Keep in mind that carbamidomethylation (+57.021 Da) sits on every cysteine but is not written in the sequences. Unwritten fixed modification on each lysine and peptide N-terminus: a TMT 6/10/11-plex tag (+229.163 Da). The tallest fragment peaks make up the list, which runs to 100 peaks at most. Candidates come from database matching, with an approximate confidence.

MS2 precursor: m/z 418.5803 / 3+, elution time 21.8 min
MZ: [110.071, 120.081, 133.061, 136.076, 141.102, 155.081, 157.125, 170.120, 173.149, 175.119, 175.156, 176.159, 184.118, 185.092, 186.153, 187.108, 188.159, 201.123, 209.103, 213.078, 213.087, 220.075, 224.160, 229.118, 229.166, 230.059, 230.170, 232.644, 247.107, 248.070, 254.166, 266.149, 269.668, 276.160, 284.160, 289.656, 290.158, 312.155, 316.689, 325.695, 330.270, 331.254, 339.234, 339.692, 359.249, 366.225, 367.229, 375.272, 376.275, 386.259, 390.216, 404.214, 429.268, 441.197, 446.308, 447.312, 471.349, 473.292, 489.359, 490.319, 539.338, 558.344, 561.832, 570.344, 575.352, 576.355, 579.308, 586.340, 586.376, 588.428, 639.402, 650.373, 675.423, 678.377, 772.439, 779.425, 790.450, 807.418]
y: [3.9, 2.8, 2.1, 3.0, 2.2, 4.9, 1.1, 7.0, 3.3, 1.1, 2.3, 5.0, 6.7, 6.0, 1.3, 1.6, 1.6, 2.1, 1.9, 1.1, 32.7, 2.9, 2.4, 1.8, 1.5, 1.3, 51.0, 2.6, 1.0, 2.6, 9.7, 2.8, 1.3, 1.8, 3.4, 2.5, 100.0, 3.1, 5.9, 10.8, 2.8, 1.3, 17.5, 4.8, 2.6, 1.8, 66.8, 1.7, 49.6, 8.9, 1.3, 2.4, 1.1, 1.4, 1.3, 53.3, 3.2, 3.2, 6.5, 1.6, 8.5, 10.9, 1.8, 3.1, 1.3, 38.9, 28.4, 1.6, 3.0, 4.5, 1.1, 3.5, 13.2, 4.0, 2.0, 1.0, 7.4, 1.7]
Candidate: HPDVEAK
Confidence: confident
Next best: none in contention
Modifications: only the fixed ones | Formula: C50[13C]8H94N12[15N]2O16 | Calculated monoisotopic mass: 1252.7181 Da | Mass error: +0.7 ppm | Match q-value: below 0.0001 | Measured neutral mass: 1252.719 Da
Fragment matches: 290.16 = b3++, 367.23 = b1, 447.31 = y2, 230.17 = whole tag, 376.28 = y1, 576.36 = y3, 213.09 = int. PD, 579.31 = b3, 339.23 = a1, 675.42 = y4, 558.34 = y3-H2O, 790.45 = y5, 184.12 = b1++, 185.09 = int. PD-CO, 339.69 = b4++, 678.38 = b4, 110.07 = immonium H, 312.16 = int. PDV, 359.25 = y1-NH3, 232.64 = b2++, 404.21 = b5++, 224.16 = y2++, 201.12 = int. VE-CO, 772.44 = y5-H2O, 229.12 = int. VE, 807.42 = b5, 441.20 = int. PDVE, 779.43 = a5

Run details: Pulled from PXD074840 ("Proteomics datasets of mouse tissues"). The biological material was derived from Mus musculus. Sample conditions: strain: C57BL/6N; sex: male and female mixed in TMT set. Proteins were digested with trypsin. Fragmentation was carried out by HCD, with Orbitrap Exploris 240 as the instrument.